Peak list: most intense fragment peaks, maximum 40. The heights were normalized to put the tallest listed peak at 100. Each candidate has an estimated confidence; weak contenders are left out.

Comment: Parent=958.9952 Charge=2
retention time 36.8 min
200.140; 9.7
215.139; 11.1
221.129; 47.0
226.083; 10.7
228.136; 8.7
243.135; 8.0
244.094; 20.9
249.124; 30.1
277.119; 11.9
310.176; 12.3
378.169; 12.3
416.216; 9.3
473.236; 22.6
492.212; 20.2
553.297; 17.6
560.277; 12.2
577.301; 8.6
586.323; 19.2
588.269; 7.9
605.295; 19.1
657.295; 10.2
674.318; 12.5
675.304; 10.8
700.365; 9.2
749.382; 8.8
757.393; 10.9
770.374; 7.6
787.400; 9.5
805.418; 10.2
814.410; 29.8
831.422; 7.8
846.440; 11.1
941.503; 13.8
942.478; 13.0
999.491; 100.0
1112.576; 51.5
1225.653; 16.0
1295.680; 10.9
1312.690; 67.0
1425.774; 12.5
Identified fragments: 310.176 y2 +YK | 553.297 y5 +GSV | 700.365 y6 +F | 757.393 y7 +G | 814.410 y8 +G | 942.478 y9 +Q | 999.491 y10 +G | 1112.576 y11 +I | 1225.653 y12 +L | 1312.690 y13 +S | 1425.774 y14 +I | 249.124 b2 +TF | 378.169 b3 +E | 492.212 b4 +N | 605.295 b5 +I | 805.418 b7 +SL | 1295.680 y13-NH3 | 588.269 b5-NH3 | 674.318 b6-H2O | 675.304 b6-NH3 | 787.400 b7-H2O | 221.129 a2 | 577.301 a5 | 200.140 internal-NI-CO | 226.083 internal-EN-H2O | 228.136 internal-NI | 244.094 internal-EN | 277.119 internal-FE
Candidate: TFENISLIGQGGFGSVYK, almost certain
Modified residues: none; Chemical formula: C88H133N21O27; Calculated mass: 1915.9680 Da; Mass error: +4.1 ppm; Matched intensity: 81%; Cleavages seen: 13 of 17; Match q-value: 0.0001; Neutral mass: 1915.976 Da; Residues whose order the peaks leave open: T1-F2, G14-V16, Y17-K18

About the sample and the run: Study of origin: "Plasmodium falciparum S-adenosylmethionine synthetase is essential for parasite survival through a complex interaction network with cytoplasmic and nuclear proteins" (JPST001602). The sample: organism: Plasmodium falciparum; strain: NF54; extract: streptavidin pull-down of biotinylated proteins; method: nanoLC-MS/MS Orbitrap Exploris 480 DDA positive mode. The digestion used trypsin. Note that fragmentation was by HCD.